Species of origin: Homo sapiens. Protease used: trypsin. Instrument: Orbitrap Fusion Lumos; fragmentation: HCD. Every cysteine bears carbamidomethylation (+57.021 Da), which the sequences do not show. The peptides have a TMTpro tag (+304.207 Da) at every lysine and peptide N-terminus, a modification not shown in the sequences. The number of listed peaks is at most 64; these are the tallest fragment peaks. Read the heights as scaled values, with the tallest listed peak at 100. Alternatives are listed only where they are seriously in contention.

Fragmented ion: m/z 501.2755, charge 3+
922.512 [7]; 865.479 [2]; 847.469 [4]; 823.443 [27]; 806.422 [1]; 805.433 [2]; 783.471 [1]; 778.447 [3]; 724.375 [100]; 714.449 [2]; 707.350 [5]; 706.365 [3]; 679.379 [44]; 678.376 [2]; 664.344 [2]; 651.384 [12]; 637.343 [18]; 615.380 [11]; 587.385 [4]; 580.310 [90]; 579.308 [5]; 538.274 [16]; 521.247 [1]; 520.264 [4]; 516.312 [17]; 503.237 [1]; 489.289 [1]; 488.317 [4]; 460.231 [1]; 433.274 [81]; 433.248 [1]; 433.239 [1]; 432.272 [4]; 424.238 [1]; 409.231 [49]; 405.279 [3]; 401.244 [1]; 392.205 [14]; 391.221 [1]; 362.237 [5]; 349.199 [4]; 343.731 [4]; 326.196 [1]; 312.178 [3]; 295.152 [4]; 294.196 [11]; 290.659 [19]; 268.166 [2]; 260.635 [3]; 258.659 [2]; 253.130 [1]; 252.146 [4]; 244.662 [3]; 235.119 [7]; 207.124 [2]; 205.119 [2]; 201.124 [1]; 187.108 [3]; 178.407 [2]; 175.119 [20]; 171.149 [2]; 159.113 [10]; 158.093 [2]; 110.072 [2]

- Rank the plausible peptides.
  GAM[Oxidation]VVSVEPHR
Probability: 0.99
Alternatives: nothing close

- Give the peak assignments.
  m/z 110.072: Imm-H
m/z 158.093: y1-NH3
m/z 159.113: int(VS-CO)
m/z 175.119: y1
m/z 187.108: int(VS)
m/z 205.119: y3++
m/z 207.124: int(PH-CO)
m/z 235.119: int(PH)
m/z 260.635: y4-H2O++
m/z 295.152: y2-NH3
m/z 312.178: y2
m/z 362.237: b1
m/z 391.221: y3-H2O
m/z 392.205: y3-NH3
m/z 405.279: a2
m/z 409.231: y3
m/z 433.274: b2
m/z 516.312: b3-CH4SO
m/z 520.264: y4-H2O
m/z 521.247: y4-NH3
m/z 538.274: y4
m/z 580.310: b3
m/z 615.380: b4-CH4SO
m/z 637.343: y5
m/z 651.384: a4
m/z 679.379: b4
m/z 706.365: y6-H2O
m/z 707.350: y6-NH3
m/z 714.449: b5-CH4SO
m/z 724.375: y6
m/z 778.447: b5
m/z 805.433: y7-H2O
m/z 806.422: y7-NH3
m/z 823.443: y7
m/z 847.469: b6-H2O
m/z 865.479: b6
m/z 922.512: y8

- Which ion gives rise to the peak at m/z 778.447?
  What appears at m/z 778.447 is b5, namely the first 5 residues (GAMVV), charge 1+.

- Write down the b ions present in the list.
  b1, b2, b3, b4, b5 and b6.